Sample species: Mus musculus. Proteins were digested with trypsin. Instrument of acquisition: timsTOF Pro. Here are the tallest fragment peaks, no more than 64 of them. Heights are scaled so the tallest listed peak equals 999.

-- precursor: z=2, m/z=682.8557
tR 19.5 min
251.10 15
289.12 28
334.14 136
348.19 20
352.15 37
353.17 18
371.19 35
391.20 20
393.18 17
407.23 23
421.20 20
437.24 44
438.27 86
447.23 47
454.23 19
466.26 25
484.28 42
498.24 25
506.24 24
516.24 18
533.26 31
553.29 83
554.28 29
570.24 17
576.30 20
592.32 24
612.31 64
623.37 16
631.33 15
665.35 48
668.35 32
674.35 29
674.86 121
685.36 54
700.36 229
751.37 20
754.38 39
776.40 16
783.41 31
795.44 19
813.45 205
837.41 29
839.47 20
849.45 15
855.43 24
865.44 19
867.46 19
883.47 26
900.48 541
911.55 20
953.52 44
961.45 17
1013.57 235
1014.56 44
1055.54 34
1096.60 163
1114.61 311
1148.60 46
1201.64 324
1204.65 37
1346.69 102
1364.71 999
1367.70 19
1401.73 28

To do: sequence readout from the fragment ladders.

For the precursor at m/z 682.8557 in charge state 2+, the neutral mass is 1363.697 Da.

y fragments, read from the C-terminus, starting with one water and one proton (19.018):
y(n) 438.27: +419.25 = a gap, left open
y(n) 553.29: +115.02 = D
y(n) 700.36: +147.07 = F
y(n) 813.45: +113.09 = L/I
y(n) 900.48: +87.03 = S
y(n) 1013.57: +113.09 = L/I
y(n) 1114.61: +101.04 = T
y(n) 1201.64: +87.03 = S
Subtracting the last y ion from MH+: 163.06 = Y

We read the b series from the N-terminus, starting from a proton (1.007):
b2 251.10: +250.09 = a gap that fits S + Y (order open)
b3 352.15: +101.05 = T
b(n) 665.35: +313.20 = a gap, left open
b(n) 1055.54: +390.19 = a gap, left open
Remaining mass between the last b ion and MH+ - H2O: 291.15 = a gap that fits K + Y (order open)

b 1055.54 plus y 438.27 differs from the neutral mass plus two protons by 128.10 = K

Reading, N- to C-terminus: YSTLSLFDK[291.15] (unresolved stretches are given as masses). Each L may be isoleucine.

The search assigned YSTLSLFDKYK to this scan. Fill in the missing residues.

- YK: calculated 291.158, observed 291.15
Whole peptide: calculated 1363.702 Da, measured 1363.697.

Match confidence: 99%
Fragment matches: b2 at 251.10; b3-H2O at 334.14; int(SLF) at 348.19; b3 at 352.15; int(FDK) at 391.20; y6²⁺ at 407.23; y3 at 438.27; b4-H2O at 447.23; y4 at 553.29; y10-H2O²⁺ at 592.32; b6 at 665.35; precursor-NH3²⁺ at 674.35; y5 at 700.36; y6-H2O at 795.44; y6 at 813.45; y7 at 900.48; y8 at 1013.57; b9 at 1055.54; y9-H2O at 1096.60; y9 at 1114.61; y10 at 1201.64; precursor at 1364.71